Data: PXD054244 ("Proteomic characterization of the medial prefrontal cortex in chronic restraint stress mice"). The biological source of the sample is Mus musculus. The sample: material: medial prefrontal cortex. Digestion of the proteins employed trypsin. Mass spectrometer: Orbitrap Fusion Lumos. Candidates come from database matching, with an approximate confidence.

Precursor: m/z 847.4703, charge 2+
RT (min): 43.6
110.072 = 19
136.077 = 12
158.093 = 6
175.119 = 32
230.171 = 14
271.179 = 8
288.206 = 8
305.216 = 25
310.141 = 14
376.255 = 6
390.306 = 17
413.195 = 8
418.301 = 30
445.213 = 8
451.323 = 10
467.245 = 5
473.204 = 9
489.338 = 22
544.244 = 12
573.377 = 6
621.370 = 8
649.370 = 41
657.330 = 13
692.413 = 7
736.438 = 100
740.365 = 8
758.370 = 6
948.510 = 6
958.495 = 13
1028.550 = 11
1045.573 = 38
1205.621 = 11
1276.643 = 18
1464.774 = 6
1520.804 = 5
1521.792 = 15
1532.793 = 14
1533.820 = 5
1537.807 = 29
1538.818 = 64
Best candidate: (+304.21)-LAC(+57.02)PPDYALTLR - 0.99
Monoisotopic mass: 1692.9194 Da | Mass error: +3.9 ppm | Bonds covered: 8 of 11 | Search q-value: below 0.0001 | Source protein: Neuroligin 4-like (Nlgn4l, B0F2B4) | Position in protein: 867-878 | Protein's organism: Mus musculus | Neutral mass: 1692.926 Da
Labelled peaks:
175.119 y1 +R
288.206 y2 +L
573.377 y5 +ALT
736.438 y6 +Y
948.510 y8 +PD
1045.573 y9 +P
1276.643 y11 +AC(+57.02)
418.301 b1 +(+304.21)-L
489.338 b2 +A
649.370 b3 +C(+57.02)
958.495 b6 +PPD
158.093 y1-NH3
271.179 y2-NH3
1028.550 y9-NH3
390.306 a1
621.370 a3
310.141 int PPD
473.204 int PPDY
544.244 int PPDYA
657.330 int PPDYAL
136.077 imm Y
305.216 intact tag